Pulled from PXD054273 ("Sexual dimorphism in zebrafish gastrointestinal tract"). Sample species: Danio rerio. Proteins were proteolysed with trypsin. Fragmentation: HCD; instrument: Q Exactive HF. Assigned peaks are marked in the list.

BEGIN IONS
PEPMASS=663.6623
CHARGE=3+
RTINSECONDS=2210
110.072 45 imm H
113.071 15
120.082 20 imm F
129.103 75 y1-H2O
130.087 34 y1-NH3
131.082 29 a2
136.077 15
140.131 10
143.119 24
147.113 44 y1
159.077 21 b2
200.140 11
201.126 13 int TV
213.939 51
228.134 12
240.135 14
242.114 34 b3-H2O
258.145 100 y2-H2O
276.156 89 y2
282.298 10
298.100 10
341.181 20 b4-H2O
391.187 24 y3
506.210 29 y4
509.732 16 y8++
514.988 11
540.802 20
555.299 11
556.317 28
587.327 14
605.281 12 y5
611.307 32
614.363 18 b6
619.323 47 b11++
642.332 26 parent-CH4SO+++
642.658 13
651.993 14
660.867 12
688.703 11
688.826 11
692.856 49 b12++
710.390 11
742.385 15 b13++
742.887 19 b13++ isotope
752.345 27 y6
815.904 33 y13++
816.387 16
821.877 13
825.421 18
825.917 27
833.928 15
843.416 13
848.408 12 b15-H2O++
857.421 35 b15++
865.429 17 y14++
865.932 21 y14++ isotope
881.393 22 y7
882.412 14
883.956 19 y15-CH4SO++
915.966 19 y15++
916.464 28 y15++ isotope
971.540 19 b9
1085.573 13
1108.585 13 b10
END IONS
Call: GTTVVRPM[Oxidation]LHEFVN[Deamidated]DEK
Estimated confidence: probable
Competing matches: GTTVVRP[Oxidation]MLHEFVN[Deamidated]DEK [outside chance]
Mods: oxidation on M8 and deamidation on N14
Chemical formula: C86H137N23O29S
Matched intensity: 68%
Backbone bonds with an ion: 12 of 16
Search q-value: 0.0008
From protein: Sucrase-isomaltase, intestinal (si, A0AC58HWA7)
Organism: Danio rerio
Order not shown by the fragments: G1-T2, V5-R6, P7-L9